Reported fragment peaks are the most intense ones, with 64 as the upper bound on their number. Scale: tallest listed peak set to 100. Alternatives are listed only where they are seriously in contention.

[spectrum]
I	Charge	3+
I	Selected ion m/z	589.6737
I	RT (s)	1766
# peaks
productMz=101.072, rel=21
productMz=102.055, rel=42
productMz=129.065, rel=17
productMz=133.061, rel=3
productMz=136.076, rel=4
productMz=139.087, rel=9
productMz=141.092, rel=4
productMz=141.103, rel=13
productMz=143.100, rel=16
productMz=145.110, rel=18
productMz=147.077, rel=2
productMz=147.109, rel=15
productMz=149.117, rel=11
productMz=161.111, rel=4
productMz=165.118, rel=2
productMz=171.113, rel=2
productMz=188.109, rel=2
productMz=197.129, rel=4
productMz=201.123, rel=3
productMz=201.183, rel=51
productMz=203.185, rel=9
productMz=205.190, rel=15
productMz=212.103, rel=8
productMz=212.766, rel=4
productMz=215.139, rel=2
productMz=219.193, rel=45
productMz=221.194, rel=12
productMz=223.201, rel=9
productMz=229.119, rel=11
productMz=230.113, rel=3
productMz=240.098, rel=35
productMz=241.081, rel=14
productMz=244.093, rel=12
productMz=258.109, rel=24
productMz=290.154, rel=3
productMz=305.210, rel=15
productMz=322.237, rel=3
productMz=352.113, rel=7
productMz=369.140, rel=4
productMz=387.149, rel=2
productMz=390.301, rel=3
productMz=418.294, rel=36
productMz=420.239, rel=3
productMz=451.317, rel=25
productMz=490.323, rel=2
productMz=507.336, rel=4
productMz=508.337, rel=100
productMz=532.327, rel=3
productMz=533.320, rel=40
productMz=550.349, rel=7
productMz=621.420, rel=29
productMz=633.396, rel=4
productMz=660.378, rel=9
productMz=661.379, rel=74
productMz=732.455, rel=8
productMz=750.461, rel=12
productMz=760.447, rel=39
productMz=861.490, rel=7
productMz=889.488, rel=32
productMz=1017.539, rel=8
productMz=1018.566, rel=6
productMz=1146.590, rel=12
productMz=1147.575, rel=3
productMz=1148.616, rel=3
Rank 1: (+304.21)-LDQVEQELGK(+304.21) (secure, 99%)
Calculated mass: 1766.0035 Da | Precursor mass error: -2.4 ppm | Matched intensity: 63% | Backbone bonds with an ion: 9 of 9 | Measured neutral mass: 1765.999 Da | Order not shown by the fragments: none
Matched peaks: y2+ = 508.337; b3+ = 661.379; imm(E) = 102.055; b2+ = 533.320; b4+ = 760.447; b1+ = 418.294; int EQ-H2O = 240.098; b5+ = 889.488; y3+ = 621.420; y1+ = 451.317; int EQ = 258.109; imm(Q) = 101.072; tag ion = 305.210; int DQ = 244.093; y4+ = 750.461; b7+ = 1146.590; int VE = 229.119; b6+ = 1017.539; y4-H2O+ = 732.455; y5-NH3+ = 861.490; int EQE-H2O = 369.140; a1+ = 390.301; int EQ-CO = 230.113; int VE-CO = 201.123; int EQE = 387.149; y2-H2O+ = 490.323; int LG = 171.113

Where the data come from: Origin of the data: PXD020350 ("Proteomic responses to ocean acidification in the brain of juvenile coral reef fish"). The sample was prepared from Acanthochromis polyacanthus. Experimental condition: material: whole brain; time: juvenile, 5 weeks old; extract: protein, tryptic peptides, SCX fractionated; mixed channels: control and elevated CO2 (short-term, long-term, inter-generational) for sensitive and tolerant parental phenotypes. Protein cleavage by trypsin. The instrument used was Q Exactive HF.